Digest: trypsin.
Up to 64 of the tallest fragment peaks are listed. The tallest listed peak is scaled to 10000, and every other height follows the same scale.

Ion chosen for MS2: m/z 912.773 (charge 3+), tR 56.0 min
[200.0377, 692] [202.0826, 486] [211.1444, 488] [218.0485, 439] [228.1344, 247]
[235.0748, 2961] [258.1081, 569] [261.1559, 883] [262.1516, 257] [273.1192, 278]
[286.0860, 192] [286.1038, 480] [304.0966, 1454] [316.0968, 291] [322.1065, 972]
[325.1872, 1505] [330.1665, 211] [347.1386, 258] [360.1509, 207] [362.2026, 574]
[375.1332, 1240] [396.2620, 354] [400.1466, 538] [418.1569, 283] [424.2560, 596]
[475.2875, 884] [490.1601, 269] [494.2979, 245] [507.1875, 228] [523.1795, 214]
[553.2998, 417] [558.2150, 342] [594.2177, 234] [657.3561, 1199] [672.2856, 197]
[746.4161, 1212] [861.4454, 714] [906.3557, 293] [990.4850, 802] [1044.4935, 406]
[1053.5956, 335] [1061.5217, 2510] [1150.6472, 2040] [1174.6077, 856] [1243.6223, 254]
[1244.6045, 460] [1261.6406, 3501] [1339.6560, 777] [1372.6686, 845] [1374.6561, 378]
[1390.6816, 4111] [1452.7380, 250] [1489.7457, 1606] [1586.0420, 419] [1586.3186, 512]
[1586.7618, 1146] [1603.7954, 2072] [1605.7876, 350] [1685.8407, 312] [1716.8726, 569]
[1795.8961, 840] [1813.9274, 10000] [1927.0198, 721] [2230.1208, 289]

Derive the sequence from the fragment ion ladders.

Precursor record: m/z 912.773 | charge 3+ | neutral mass 2735.297 Da.

The y ladder begins at 19.018 (water plus a proton) and is read from the C-terminus:
y2 261.1559: +242.1381 = possibly E + L/I, or K + N (order not shown)
y3 362.2026: +101.0467 = T
y4 475.2875: +113.0849 = L/I
y6 746.4161: +271.1286 = possibly D + R (order not shown)
y7 861.4454: +115.0293 = D
y8 990.4850: +129.0396 = E
y9 1061.5217: +71.0367 = A
y10 1174.6077: +113.0860 = L/I
y11 1261.6406: +87.0329 = S
y12 1390.6816: +129.0410 = E
y13 1489.7457: +99.0641 = V
y14 1603.7954: +114.0497 = N
y15 1716.8726: +113.0772 = L/I
y16 1813.9274: +97.0548 = P
y17 1927.0198: +113.0924 = L/I
y? 2230.1208: +303.1010 = a gap, not read here
Mass difference, last y ion to MH+: 506.18 = a gap, not read here

With a proton (1.007) as the starting point, the b ladder from the N-terminus reads:
b2 235.0748: +234.0675 = possibly M(+15.99) + S (order not shown)
b3 322.1065: +87.0317 = S
b5 507.1875: +185.0810 = possibly A + N, or G + Q (order not shown)
b6 594.2177: +87.0302 = S

From b 594.2177, y 1927.0198 and the neutral mass: 216.07 = possibly D + T, or E + S (order not shown)

Putting the steps together: <234.0675>S<185.0810>S<216.07>LPLNVESLAED<271.1286>LT<242.1381>. This is not a full sequence. Each L may be isoleucine.

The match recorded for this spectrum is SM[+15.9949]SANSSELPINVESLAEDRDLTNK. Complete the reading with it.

234.0675: SM[+15.9949], 234.067 by calculation
185.0810: AN, 185.080 by calculation
216.07: SE, 216.075 by calculation
271.1286: RD, 271.128 by calculation
242.1381: NK, 242.138 by calculation
Its calculated mass is 2735.292 Da, and the precursor gives 2735.297.

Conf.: confident
Peak annotations: 202.0826 int NS, 211.1444 int LP, 228.1344 int IN, 235.0748 b2, 258.1081 b3-CH4SO, 261.1559 y2, 273.1192 int SAN, 304.0966 b3-H2O, 322.1065 b3, 325.1872 int PIN, 330.1665 int SEL, 360.1509 int SANS, 362.2026 y3, 375.1332 b4-H2O, 418.1569 int NSSE, 424.2560 int PINV, 475.2875 y4, 490.1601 b5-NH3, 507.1875 b5, 553.2998 int PINVE, 594.2177 b6, 746.4161 y6, 861.4454 y7, 906.3557 b9-NH3, 990.4850 y8, 1044.4935 y9-NH3, 1061.5217 y9, 1174.6077 y10, 1243.6223 y11-H2O, 1244.6045 y11-NH3, 1261.6406 y11, 1372.6686 y12-H2O, 1390.6816 y12, 1489.7457 y13, 1586.7618 y14-NH3, 1603.7954 y14, 1716.8726 y15, 1813.9274 y16, 1927.0198 y17, 2230.1208 y20